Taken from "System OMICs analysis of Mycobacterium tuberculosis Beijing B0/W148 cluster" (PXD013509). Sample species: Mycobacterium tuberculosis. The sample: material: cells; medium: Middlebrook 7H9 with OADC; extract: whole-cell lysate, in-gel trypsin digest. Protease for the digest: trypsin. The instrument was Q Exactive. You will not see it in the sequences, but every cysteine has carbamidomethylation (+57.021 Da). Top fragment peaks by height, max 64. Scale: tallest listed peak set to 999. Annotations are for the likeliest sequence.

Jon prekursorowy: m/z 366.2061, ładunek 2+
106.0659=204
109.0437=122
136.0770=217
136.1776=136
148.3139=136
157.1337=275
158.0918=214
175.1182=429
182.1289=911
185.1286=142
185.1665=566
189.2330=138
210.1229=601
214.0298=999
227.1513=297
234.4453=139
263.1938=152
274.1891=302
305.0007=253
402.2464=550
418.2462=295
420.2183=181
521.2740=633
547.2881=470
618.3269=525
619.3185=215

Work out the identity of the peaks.
157.13 a2, 158.09 y1-NH3, 175.12 y1, 185.13 b2, 274.19 y2, 418.25 y4, 547.29 y5, 618.33 y6

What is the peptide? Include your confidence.
IAESGVR [high]

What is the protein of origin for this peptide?
Indole-3-glycerol phosphate synthase (trpC, P9WFX7), residues 217 to 223.

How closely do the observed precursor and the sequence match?
The error is +0.4 ppm, given a calculated m/z of 366.2060.